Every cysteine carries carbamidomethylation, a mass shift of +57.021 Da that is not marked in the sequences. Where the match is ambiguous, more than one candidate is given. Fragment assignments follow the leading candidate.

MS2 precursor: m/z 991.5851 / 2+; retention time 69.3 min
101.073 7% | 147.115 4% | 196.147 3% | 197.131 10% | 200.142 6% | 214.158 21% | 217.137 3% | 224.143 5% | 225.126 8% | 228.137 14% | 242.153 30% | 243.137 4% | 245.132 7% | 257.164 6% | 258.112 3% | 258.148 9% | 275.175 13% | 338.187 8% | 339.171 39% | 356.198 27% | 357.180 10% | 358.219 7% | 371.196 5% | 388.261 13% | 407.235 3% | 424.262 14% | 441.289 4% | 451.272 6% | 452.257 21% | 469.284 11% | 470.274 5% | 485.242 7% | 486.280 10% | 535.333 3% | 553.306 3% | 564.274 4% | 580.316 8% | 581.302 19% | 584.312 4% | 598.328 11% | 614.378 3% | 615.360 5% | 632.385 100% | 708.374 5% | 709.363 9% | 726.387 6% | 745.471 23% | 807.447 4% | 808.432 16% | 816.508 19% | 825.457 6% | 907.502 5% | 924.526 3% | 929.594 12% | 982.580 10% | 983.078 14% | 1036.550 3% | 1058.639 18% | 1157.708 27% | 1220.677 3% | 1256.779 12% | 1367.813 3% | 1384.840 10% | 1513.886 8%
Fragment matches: {"147.115": "y1", "275.175": "y2", "388.261": "y3", "535.333": "y4", "632.385": "y5", "745.471": "y6", "816.508": "y7", "929.594": "y8", "1058.639": "y9", "1157.708": "y10", "1256.779": "y11", "1384.840": "y12", "1513.886": "y13", "242.153": "b2", "356.198": "b3", "469.284": "b4", "598.328": "b5", "726.387": "b6", "825.457": "b7", "924.526": "b8", "257.164": "y2-18", "258.148": "y2-17", "615.360": "y5-17", "1367.813": "y12-17", "224.143": "b2-18", "225.126": "b2-17", "338.187": "b3-18", "339.171": "b3-17", "451.272": "b4-18", "452.257": "b4-17", "580.316": "b5-18", "581.302": "b5-17", "708.374": "b6-18", "709.363": "b6-17", "807.447": "b7-18", "808.432": "b7-17", "907.502": "b8-17", "1036.550": "b9-17", "1220.677": "b11-17", "101.073": "a1", "214.158": "a2", "441.289": "a4", "982.580": "precursor-18(2+)", "983.078": "precursor-17(2+)", "200.142": "internal LN-28", "217.137": "internal PF-28", "228.137": "internal LN", "243.137": "internal LE", "245.132": "internal PF", "258.112": "internal EQ", "357.180": "internal NLE", "358.219": "internal LPF", "371.196": "internal LEQ", "485.242": "internal NLEQ", "486.280": "internal PFLQ"}
Peptide: QLNLEQVVELALPFLQK (confidence 99%)
Molecular formula: C92H152N22O26; Intensity explained: 93%; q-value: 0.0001; Protein's organism: Brochothrix thermosphacta; Observed mass: 1981.156 Da

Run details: Conditions of this sample: material: bacterial cells; medium: meat simulation medium; time: exponential growth phase. Digestion enzyme: trypsin. Data were collected with HCD fragmentation on Q Exactive HF-X.